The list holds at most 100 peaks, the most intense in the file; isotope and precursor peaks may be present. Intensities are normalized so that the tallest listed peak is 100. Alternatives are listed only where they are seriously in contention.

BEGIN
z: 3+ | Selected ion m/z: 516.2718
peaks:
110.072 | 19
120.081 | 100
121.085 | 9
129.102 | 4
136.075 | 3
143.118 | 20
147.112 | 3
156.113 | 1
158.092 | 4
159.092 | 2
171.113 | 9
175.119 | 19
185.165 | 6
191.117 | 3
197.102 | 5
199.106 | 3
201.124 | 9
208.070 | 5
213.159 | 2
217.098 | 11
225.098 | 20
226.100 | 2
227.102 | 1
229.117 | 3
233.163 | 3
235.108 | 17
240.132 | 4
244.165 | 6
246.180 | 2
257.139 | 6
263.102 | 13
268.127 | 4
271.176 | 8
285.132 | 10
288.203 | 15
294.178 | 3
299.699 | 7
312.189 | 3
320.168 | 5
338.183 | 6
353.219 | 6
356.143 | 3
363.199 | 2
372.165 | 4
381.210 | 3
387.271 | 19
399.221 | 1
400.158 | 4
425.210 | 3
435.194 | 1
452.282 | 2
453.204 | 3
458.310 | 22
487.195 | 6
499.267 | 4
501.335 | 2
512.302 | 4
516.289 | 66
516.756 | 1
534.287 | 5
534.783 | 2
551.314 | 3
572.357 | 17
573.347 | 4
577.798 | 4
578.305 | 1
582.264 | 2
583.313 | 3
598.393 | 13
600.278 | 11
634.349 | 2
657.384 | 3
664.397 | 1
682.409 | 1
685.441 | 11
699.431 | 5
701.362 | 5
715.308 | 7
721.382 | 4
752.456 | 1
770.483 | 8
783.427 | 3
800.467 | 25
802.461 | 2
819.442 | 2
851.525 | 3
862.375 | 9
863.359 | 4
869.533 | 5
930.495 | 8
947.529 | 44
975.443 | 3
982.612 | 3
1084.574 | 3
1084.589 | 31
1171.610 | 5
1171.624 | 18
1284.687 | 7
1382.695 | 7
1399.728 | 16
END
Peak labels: [(110.072, "imm H"), (120.081, "imm F"), (121.085, "imm F M+1"), (143.118, "AV-CO internal"), (158.092, "y1-NH3"), (171.113, "AV internal"), (175.119, "y1"), (185.165, "VI-CO internal"), (197.102, "SH-CO internal"), (201.124, "IS internal"), (213.159, "VI internal"), (225.098, "SH internal"), (226.100, "SH internal M+1"), (229.117, "DI internal"), (235.108, "a2"), (257.139, "HF-CO internal"), (263.102, "b2"), (271.176, "y2-NH3"), (285.132, "HF internal"), (288.203, "y2"), (338.183, "ISH internal"), (372.165, "SHF internal"), (387.271, "y3"), (458.310, "y4"), (487.195, "SHFD internal"), (534.287, "y9-NH3^2"), (572.357, "y5"), (577.798, "y10-NH3^2"), (578.305, "y10-NH3^2 M+1"), (582.264, "b5-H2O"), (600.278, "b5"), (634.349, "y11-NH3^2"), (685.441, "y6"), (783.427, "y7-NH3"), (800.467, "y7"), (862.375, "b7"), (930.495, "y8-NH3"), (947.529, "y8"), (1084.589, "y9"), (1171.624, "y10"), (1382.695, "y12-NH3"), (1399.728, "y12")]
Shortlist:
#1 FDISHFDLNAVIR	0.99
PTMs: none | Formula: C71H107N19O20 | Calculated mass: 1545.7940 Da | Mass error: -0.3 ppm | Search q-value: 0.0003 | Protein: Transmembrane protein UsgS (SMACR_03523, A0A8S9A2Y1) | Organism: Sordaria macrospora

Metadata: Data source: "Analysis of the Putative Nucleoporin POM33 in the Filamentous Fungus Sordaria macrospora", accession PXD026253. The biological source of the sample is Sordaria macrospora. Conditions of this sample: material: mycelium; medium: biomalt maize medium (BMM), liquid; time: 3 days growth; extract: anti-TagRFP-T pulldown, in-gel tryptic digest. The digesting enzyme was trypsin. The data come from Q Exactive HF. Processing: isotope clusters collapsed and converted to charge 1; other peaks left as measured.